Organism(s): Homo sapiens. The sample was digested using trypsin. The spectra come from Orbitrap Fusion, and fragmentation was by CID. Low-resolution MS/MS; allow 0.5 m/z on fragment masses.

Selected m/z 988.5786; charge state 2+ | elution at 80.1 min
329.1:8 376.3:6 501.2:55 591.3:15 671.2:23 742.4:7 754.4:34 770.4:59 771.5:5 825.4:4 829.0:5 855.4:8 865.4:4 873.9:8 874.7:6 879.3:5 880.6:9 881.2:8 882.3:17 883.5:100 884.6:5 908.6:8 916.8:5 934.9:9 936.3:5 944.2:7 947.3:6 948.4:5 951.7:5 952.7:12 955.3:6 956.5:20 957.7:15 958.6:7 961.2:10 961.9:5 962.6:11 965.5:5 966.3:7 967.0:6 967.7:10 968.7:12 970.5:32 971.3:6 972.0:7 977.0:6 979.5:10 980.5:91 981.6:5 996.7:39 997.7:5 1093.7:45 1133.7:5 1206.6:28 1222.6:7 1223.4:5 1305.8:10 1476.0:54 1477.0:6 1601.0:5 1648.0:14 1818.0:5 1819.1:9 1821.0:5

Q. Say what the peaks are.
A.
m/z 376.3: y1 +K(tmt)
m/z 591.3: y4 +GGT
m/z 754.4: y5 +Y
m/z 980.5: y7 +PE
m/z 1206.6: y9 +LL
m/z 1305.8: y10 +V
m/z 1476.0: y11 +K(ac)
m/z 1648.0: y13 +GD
m/z 329.1: b1 +(tmt)-V
m/z 501.2: b3 +GD
m/z 671.2: b4 +K(ac)
m/z 770.4: b5 +V
m/z 996.7: b7 +LL
m/z 1222.6: b9 +PE
m/z 1601.0: b13
m/z 962.6: y7-H2O
m/z 742.4: a5
m/z 855.4: a6
m/z 968.7: a7
m/z 883.5: y6 or b6
m/z 1093.7: y8 or b8
m/z 771.5: b5+i
m/z 981.6: y7+i
m/z 997.7: b7+i
m/z 1223.4: b9+i
m/z 1477.0: y11+i

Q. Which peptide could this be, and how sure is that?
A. (tmt)-VGDK(ac)VLLPEYGGTK(tmt)
Est. probability: 99%

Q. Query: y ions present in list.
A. y1, y4, y5, y7, y9, y10, y11 and y13.